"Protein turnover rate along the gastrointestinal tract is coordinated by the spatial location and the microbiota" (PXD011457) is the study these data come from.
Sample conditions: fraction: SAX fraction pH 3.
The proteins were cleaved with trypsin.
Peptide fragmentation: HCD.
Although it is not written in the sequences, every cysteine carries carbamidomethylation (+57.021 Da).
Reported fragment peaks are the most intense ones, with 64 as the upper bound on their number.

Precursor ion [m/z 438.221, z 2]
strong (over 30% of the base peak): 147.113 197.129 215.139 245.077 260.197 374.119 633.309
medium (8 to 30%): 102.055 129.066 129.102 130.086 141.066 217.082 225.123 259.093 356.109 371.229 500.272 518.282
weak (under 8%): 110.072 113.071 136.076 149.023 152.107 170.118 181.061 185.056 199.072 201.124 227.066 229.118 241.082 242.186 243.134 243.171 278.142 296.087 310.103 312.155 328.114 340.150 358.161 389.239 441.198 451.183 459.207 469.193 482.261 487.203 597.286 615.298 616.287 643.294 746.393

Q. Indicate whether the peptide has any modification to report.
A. The answer is no.

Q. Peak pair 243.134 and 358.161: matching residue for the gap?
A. The step is 115.027; aspartate (D) has residue mass 115.027 and matches it.

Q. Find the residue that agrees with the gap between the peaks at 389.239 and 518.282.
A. The spacing comes out at 129.043. That corresponds to glutamate (E), residue mass 129.043.

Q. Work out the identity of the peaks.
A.
147.11 → y1
245.08 → DE internal
374.12 → DEE internal
260.20 → y2
633.31 → y5
215.14 → a2
130.09 → y1-NH3
129.10 → y1-H2O
371.23 → y3-H2O
225.12 → b2-H2O
500.27 → y4-H2O
102.06 → a1
518.28 → y4
217.08 → DE-CO internal
259.09 → EE internal
356.11 → DEE-H2O internal
389.24 → y3
340.15 → b3-H2O
615.30 → y5-H2O
241.08 → EE-H2O internal
242.19 → y2-H2O
487.20 → b4
227.07 → DE-H2O internal
746.39 → y6
243.13 → b2
469.19 → b4-H2O
201.12 → LD-CO internal
229.12 → LD internal
616.29 → y5-NH3
358.16 → b3
243.17 → y2-NH3
459.21 → a4

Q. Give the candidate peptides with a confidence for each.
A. ELDEEIK
Est. probability: 0.95
Next best: -

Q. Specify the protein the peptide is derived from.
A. N-myc-interactor (Nmi, O35309), residues 40 to 46 (not unique: other genes encoding it, 1).

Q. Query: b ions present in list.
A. b2, b3 and b4.